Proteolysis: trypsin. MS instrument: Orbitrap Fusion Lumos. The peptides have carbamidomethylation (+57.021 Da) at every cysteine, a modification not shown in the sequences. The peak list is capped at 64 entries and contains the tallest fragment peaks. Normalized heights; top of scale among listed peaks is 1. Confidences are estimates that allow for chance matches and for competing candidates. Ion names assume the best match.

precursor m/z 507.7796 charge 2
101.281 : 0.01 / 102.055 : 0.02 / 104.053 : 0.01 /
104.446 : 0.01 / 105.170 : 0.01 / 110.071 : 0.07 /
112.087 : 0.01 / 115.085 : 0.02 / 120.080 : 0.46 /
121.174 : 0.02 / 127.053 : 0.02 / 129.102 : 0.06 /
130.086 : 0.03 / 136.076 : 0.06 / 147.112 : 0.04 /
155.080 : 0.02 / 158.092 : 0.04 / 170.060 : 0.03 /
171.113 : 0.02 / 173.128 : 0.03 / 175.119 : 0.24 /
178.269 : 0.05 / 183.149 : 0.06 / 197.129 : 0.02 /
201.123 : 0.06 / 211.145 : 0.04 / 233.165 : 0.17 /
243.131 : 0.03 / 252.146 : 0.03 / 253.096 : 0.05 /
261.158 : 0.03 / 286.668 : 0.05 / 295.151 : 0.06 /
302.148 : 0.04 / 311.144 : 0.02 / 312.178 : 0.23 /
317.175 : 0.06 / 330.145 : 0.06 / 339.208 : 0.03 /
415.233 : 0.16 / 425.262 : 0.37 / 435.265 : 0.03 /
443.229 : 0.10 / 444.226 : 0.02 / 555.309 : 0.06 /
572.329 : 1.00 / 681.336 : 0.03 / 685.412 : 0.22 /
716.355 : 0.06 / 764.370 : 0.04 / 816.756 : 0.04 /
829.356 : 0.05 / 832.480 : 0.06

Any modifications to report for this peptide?
Yes. Modification entry: cyclisation to pyroglutamate on the N-terminus.

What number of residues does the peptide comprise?
Number of residues: 8.

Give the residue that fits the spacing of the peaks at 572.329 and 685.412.
Delta = 113.083; match: leucine or isoleucine (L/I) (residue mass 113.084).

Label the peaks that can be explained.
572.329 y4 | 120.080 immonium F | 425.262 y3 | 175.119 y1 | 312.178 y2 | 685.412 y5 | 233.165 int FI-CO | 415.233 a4 | 443.229 b4 | 110.071 immonium H | 330.145 b3 | 555.309 y4-NH3 | 295.151 y2-NH3 | 832.480 y6 | 286.668 y4²⁺ | 302.148 a3 | 158.092 y1-NH3 | 261.158 int FI | 155.080 a2 | 112.087 immonium R-NH3

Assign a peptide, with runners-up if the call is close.
1) [Gln->pyro-Glu]-QAFIFLHR	0.99

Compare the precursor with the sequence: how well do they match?
The error is 0.0 ppm relative to the theoretical m/z of 507.7796.

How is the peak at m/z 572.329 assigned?
That peak, m/z 572.329, is y4: the last 4 residues (FLHR), charge 1+.